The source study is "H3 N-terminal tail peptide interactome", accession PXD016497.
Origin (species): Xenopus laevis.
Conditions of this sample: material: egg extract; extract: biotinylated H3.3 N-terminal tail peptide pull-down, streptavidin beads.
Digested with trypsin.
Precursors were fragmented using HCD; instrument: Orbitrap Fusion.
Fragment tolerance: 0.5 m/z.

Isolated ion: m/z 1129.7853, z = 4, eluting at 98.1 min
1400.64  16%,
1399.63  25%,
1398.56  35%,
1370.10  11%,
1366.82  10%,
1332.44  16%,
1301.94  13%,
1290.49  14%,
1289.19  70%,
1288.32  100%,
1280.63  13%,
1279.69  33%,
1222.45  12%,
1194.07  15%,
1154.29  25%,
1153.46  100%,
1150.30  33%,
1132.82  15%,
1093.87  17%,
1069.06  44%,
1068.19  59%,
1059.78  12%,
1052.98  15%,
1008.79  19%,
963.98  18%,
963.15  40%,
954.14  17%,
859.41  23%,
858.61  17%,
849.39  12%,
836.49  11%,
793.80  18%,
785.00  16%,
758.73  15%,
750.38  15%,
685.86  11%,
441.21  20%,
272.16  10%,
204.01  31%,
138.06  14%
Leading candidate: SLFGDDDKEFSEESEIIPTLEPLPSNEVPGHQSVFMNEPR (90%)
PTMs: none
Elemental formula: C198H299N49O70S
Precursor mass error: +1.3 ppm
Observed mass: 4515.112 Da
Residues the ladder does not order: S1-E12, E13-S14, P18-L20, P22-L23, P24-V28, P29-E38, P39-R40
Ions assigned:
mz,ion
272.16,y2
1398.56,y12
963.15,y17^2+
1068.19,y19^2+
1132.82,y20^2+
1288.32,y23^2+
859.41,y23^3+
685.86,b12^2+
793.80,b14^2+
858.61,b15^2+
750.38,b13^2+ or b7
1399.63,y12 isotope